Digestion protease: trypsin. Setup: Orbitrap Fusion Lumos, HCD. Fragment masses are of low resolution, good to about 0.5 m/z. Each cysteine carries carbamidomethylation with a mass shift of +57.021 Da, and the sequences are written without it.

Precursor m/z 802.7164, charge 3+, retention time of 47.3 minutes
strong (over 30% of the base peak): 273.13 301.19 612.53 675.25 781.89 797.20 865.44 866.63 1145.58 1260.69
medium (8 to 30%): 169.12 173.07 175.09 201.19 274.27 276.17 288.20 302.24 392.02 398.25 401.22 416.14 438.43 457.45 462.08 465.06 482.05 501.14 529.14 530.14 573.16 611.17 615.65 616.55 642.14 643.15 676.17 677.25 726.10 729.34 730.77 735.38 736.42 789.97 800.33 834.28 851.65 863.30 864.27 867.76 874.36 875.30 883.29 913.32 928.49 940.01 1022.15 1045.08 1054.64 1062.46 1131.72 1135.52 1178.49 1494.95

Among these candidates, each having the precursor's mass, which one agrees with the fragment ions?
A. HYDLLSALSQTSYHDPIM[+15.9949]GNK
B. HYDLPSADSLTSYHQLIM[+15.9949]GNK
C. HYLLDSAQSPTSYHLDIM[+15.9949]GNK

Best fit: A
b and y ion matches: 17 for A, 7 for B and 10 for C.

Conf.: very strong
Fragment assignments:
m/z 273.13: a2
m/z 301.19: b2
m/z 416.14: b3
m/z 457.45: b8++
m/z 465.06: y4
m/z 501.14: a4 or b9++
m/z 529.14: b4
m/z 615.65: b11++
m/z 642.14: b5 or b17-H2O+++
m/z 675.25: y6
m/z 729.34: b6
m/z 800.33: b7
m/z 883.29: y16++
m/z 913.32: b8
m/z 1045.08: b18++
m/z 1135.52: y20++